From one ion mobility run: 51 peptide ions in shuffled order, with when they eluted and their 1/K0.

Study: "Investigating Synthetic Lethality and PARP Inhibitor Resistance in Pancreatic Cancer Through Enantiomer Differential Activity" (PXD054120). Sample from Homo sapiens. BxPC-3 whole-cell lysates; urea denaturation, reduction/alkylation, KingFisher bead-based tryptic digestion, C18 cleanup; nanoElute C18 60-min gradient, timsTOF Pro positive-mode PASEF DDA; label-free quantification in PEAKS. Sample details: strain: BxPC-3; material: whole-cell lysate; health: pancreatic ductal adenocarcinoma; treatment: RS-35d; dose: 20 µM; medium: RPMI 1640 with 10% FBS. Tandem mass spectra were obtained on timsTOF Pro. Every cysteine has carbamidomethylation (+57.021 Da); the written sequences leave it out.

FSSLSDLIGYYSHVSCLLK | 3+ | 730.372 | 57.4 min | 0.994
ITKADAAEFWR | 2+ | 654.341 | 39.9 min | 0.944
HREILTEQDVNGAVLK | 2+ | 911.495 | 25.7 min | 1.150
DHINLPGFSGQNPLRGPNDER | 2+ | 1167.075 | 34.9 min | 1.211
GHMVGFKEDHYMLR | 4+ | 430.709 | 23.0 min | 0.795
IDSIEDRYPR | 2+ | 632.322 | 20.6 min | 0.955
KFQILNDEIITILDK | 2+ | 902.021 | 49.6 min | 1.148
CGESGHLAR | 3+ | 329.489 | 9.9 min | 0.718
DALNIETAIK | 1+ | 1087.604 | 34.7 min | 1.263
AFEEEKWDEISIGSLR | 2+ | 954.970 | 41.0 min | 1.141
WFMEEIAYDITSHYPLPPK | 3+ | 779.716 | 56.7 min | 1.018
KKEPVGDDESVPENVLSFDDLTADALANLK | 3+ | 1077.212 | 52.5 min | 1.080
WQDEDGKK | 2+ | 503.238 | 9.9 min | 0.823
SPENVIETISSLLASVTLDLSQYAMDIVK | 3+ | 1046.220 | 58.9 min | 1.261
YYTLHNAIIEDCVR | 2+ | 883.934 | 32.0 min | 1.112
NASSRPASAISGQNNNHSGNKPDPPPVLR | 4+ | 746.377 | 19.0 min | 0.951
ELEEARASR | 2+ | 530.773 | 11.5 min | 0.857
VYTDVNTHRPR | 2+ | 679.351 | 13.0 min | 0.973
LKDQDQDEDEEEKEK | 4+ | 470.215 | 7.8 min | 0.775
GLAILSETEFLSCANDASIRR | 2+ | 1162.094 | 45.1 min | 1.329
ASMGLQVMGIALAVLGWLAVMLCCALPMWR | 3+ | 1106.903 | 59.1 min | 1.305
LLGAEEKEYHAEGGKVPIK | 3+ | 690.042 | 22.2 min | 0.955
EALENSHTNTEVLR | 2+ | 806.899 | 19.9 min | 1.066
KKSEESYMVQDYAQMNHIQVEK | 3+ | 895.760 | 28.3 min | 1.073
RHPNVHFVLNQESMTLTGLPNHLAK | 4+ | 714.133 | 34.5 min | 1.005
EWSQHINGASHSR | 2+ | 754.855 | 13.2 min | 1.048
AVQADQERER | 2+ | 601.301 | 7.4 min | 0.933
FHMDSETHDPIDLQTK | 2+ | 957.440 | 27.6 min | 1.144
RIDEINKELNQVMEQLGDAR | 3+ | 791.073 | 45.8 min | 0.923
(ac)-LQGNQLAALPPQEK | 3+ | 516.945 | 31.1 min | 0.800
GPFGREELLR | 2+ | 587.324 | 26.6 min | 0.941
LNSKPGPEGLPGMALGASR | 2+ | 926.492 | 31.3 min | 1.135
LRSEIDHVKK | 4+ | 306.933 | 7.7 min | 0.662
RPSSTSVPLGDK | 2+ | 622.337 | 15.4 min | 0.922
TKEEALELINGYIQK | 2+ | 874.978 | 38.3 min | 1.111
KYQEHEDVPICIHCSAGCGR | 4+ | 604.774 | 20.5 min | 0.886
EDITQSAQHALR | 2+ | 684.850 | 22.9 min | 0.974
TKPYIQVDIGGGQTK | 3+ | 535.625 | 57.7 min | 0.767
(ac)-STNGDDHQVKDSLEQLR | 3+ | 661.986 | 27.0 min | 0.902
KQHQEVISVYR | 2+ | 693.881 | 15.8 min | 0.969
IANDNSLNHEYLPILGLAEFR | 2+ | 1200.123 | 51.7 min | 1.290
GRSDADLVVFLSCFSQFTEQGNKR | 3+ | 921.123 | 51.5 min | 1.129
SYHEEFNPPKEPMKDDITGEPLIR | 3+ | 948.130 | 32.3 min | 1.001
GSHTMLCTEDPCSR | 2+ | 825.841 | 18.7 min | 1.032
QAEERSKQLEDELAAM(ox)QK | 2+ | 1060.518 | 31.8 min | 1.206
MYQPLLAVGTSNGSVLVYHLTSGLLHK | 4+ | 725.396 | 54.2 min | 1.010
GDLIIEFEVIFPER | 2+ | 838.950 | 59.2 min | 1.055
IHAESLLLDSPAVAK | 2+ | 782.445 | 33.4 min | 1.066
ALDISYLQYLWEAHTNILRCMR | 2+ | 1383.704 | 57.4 min | 1.379
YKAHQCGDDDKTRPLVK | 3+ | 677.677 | 11.2 min | 0.896
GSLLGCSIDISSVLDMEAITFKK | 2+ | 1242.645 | 56.8 min | 1.396